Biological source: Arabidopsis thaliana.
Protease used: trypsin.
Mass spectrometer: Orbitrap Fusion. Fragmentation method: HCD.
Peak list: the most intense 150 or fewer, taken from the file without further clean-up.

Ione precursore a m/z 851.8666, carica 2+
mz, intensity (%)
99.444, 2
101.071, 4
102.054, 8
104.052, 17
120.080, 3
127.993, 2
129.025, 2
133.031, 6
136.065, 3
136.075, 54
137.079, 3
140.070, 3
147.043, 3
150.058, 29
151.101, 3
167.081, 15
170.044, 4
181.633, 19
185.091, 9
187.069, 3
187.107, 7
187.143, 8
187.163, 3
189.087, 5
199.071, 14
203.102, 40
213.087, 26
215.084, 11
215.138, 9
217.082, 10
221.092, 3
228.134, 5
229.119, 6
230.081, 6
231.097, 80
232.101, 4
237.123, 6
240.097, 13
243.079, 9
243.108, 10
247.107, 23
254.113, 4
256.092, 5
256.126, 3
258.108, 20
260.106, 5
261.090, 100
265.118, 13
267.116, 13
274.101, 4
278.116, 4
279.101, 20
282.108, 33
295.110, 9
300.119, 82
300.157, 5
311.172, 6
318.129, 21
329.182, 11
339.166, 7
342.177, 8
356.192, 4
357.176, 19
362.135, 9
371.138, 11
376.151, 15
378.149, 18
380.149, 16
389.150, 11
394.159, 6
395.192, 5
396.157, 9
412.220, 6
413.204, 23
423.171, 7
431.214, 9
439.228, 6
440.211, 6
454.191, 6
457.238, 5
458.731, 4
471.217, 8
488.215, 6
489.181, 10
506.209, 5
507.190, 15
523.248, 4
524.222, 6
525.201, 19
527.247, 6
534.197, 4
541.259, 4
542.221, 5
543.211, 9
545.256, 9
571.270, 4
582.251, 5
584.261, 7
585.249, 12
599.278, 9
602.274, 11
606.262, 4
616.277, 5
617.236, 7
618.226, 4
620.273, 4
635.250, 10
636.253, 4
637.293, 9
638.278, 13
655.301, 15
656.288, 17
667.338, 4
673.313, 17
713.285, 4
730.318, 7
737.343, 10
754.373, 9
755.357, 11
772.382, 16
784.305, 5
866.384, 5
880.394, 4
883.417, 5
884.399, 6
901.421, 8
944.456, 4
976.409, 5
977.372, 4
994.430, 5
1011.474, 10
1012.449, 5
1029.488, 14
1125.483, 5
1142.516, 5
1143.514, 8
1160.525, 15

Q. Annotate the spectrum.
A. 101.071 is Q immonium; 102.054 is E immonium; 104.052 is M immonium; 136.075 is Y immonium; 137.079 is Y immonium+i; 150.058 is y1; 185.091 is TT-18 internal; 187.143 is TL-28 internal; 189.087 is a2; 199.071 is b2-18; 203.102 is TT internal; 213.087 is TE-18 internal; 215.138 is TL internal; 217.082 is b2; 228.134 is LN internal; 229.119 is VE internal; 231.097 is TE internal; 232.101 is TE internal+i; 237.123 is YT-28 internal; 240.097 is EQ-18 internal; 243.108 is NGA internal; 247.107 is YT-18 internal; 258.108 is EQ internal; 260.106 is QM internal; 261.090 is y2-18; 265.118 is YT internal; 267.116 is MY-28 internal; 279.101 is y2; 295.110 is MY internal; 300.119 is b3-18; 300.157 is AVE internal; 311.172 is TLN-18 internal; 318.129 is b3; 329.182 is TLN internal; 339.166 is VEQ-18 internal; 342.177 is NGAV internal; 356.192 is LNGA internal; 357.176 is VEQ internal; 362.135 is y3-18; 371.138 is EQM-18 internal; 376.151 is YTE-18 internal; 378.149 is MYT-18 internal; 380.149 is y3; 389.150 is EQM internal; 394.159 is YTE internal; 396.157 is MYT internal; 413.204 is b4-18; 423.171 is QMY internal; 431.214 is b4; 488.215 is VEQM internal; 525.201 is y4-18; 527.247 is b5-18; 543.211 is y4; 545.256 is b5; 584.261 is b6-18; 585.249 is b6-17; 602.274 is b6; 655.301 is b7-18; 656.288 is b7-17; 673.313 is b7; 754.373 is b8-18; 755.357 is b8-17; 772.382 is b8; 784.305 is y6-18; 883.417 is b9-18; 884.399 is b9-17; 901.421 is b9; 1011.474 is b10-18; 1012.449 is b10-17; 1029.488 is b10; 1142.516 is b11-18; 1160.525 is b11

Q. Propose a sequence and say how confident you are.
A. DTTLNGAVEQMYTEM (confidence 99%)

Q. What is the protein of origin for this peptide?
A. Large ribosomal subunit protein eL20y (RPL18AB, P51418), residues 98 to 112 (other genes whose proteins hold it: 5).

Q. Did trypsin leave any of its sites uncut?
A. Count: 0.